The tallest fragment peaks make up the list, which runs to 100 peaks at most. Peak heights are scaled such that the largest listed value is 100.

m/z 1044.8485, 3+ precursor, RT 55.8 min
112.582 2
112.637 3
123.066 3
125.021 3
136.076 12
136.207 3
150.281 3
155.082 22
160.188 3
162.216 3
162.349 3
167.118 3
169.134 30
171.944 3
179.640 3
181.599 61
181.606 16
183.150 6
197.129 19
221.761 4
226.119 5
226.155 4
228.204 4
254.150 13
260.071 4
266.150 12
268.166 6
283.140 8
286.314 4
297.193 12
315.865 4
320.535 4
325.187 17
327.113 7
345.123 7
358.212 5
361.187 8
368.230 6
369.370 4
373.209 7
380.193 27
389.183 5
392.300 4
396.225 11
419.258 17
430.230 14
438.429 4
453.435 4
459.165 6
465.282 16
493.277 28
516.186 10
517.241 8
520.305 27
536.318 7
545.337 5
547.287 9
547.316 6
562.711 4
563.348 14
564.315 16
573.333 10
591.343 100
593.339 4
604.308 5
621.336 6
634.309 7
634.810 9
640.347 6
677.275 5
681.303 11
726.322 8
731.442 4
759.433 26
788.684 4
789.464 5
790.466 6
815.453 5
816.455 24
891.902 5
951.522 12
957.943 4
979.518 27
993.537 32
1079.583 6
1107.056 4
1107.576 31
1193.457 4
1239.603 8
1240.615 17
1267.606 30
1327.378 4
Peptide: [+304.2071]-NTAPAGYQC[+57.0215]PSC[+57.0215]NGPIFPPANLAGPVAS
Probability: 0.90
Could also be: none
Calculated monoisotopic mass: 3131.5129 Da | Precursor mass error: +3.4 ppm | Explained intensity: 58% | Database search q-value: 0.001 | Organism: Mus musculus | Precursor neutral mass: 3131.524 Da | Cleavage: one end was not made by the enzyme | Residues the ladder does not order: P4-A5, P10-F17, P18-A23, P25-S28
Ions assigned: b3 591.343, y11 993.537, b8 1107.576, b9 1267.606, int PPANL 493.277, int PPAN 380.193, b7 979.518, b2 520.305, b5 759.433, b6 816.455, b1 419.258, int AGPV 325.187, int PPANLA 564.315, a3 563.348, y5 430.230, int GPV 254.150, immonium Y 136.076, a7 951.522, int PPA 266.150, int PANL 396.225, int PSC[+57.0215]NG 516.186, b3-H2O 573.333, int PAGYQ 517.241, int PAN 283.140, y4 373.209, int C[+57.0215]PS-H2O 327.113, int C[+57.0215]PS 345.123, a8 1079.583, int PSC[+57.0215]N 459.165, int GPI 268.166, int PAG 226.119, int PIF 358.212, int PAGY 389.183, int PAGYQC[+57.0215] 677.275, a5 731.442

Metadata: This sample is of Mus musculus origin. Enzyme: trypsin. Instrument: Orbitrap Eclipse; fragmentation: HCD.